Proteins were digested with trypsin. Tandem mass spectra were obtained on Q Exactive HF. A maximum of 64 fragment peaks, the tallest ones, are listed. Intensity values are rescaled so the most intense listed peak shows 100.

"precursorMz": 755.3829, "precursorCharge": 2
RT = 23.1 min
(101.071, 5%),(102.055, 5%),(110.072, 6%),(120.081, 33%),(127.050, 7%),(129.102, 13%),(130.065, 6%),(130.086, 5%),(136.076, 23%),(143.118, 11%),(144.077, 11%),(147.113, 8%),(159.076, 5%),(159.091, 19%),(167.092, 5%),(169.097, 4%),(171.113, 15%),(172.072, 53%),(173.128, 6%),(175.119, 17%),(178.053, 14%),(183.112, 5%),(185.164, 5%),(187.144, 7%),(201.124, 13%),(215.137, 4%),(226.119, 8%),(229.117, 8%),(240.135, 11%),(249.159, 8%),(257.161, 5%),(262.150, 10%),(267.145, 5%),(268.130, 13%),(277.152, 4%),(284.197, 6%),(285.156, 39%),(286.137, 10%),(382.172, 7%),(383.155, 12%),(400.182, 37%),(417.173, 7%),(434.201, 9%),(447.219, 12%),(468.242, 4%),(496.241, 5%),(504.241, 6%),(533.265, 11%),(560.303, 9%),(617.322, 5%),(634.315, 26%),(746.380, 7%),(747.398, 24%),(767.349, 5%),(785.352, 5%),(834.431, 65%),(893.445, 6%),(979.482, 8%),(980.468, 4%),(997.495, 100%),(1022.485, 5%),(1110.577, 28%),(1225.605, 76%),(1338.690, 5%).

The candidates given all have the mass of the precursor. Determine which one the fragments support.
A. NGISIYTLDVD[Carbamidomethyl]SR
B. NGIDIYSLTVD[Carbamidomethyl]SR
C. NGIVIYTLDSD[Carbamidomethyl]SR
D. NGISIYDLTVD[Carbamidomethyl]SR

It's B: NGIDIYSLTVD[Carbamidomethyl]SR. Matching b and y ions: 8 for A, 14 for B, 7 for C and 10 for D.

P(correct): 90%
Fragment assignments: 136.076: imm. Y; 143.118: int(GI-CO); 144.077: a2; 171.113: int(GI); 172.072: b2; 173.128: int(SL-CO); 175.119: y1; 183.112: int(SL-H2O); 187.144: int(LT-CO); 201.124: int(SL); 215.137: int(LT); 229.117: int(ID); 249.159: int(IY-CO); 257.161: a3; 262.150: y2; 267.145: b3-H2O; 268.130: b3-NH3; 277.152: int(IY); 285.156: b3; 382.172: b4-H2O; 383.155: b4-NH3; 400.182: b4; 417.173: y3-NH3; 434.201: y3; 496.241: b5-NH3; 533.265: y4; 634.315: y5; 746.380: prec-H2O++; 747.398: y6; 834.431: y7; 979.482: y8-H2O; 980.468: y8-NH3; 997.495: y8; 1110.577: y9; 1225.605: y10; 1338.690: y11